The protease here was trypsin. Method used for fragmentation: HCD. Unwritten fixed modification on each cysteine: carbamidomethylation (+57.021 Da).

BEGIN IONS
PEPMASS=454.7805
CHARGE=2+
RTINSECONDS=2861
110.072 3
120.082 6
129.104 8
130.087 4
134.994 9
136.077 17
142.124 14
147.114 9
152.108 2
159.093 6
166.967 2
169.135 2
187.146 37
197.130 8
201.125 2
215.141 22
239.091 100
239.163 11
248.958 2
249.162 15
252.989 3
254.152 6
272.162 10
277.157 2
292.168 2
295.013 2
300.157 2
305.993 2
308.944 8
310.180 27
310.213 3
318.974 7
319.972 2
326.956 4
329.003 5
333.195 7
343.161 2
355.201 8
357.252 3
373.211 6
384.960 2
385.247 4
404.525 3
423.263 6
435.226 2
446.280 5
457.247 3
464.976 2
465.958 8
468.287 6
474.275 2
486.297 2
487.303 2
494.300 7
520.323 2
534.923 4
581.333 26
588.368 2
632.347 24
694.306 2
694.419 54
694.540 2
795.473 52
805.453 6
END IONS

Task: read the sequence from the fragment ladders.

Converting the precursor at m/z 454.7805 (2+) to neutral mass gives 907.546 Da.

y ladder from the C-terminus, baseline water + proton = 19.018:
y1 147.114: +128.096 = K
y2 310.180: +163.066 = Y
y3 423.263: +113.083 = L/I
y4 494.300: +71.037 = A
y5 581.333: +87.033 = S
y6 694.419: +113.086 = L/I
y7 795.473: +101.054 = T
From: last y ion; to: whole peptide (MH+); difference: 113.08 = L/I

b fragments, read from the N-terminus, starting with one proton (1.007):
b2 215.141: +214.134 = perhaps L/I + T (order unknown)
b(n) 486.297: +271.156 = a stretch that the mass alone does not identify
Remaining mass between the last b ion and MH+ - H2O: 404.25 = a stretch that the mass alone does not identify

The peptide ITLSAIYK is the match, with a theoretical mass of 907.538 Da. Note that the steps do not separate L from I.

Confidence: almost certain
Ion assignments: y1-H2O at 129.104, y1-NH3 at 130.087, Imm-Y at 136.077, y1 at 147.114, a2 at 187.146, b2-H2O at 197.130, internal LS at 201.125, b2 at 215.141, internal IY-CO at 249.162, internal LSA-H2O at 254.152, internal LSA at 272.162, internal IY at 277.157, y2-H2O at 292.168, y2 at 310.180, b3-H2O at 310.213, internal TLSA at 373.211, internal LSAI at 385.247, y3 at 423.263, internal SAIY at 435.226, b5-H2O at 468.287, b5 at 486.297, y4 at 494.300, y5 at 581.333, y6 at 694.419, y7 at 795.473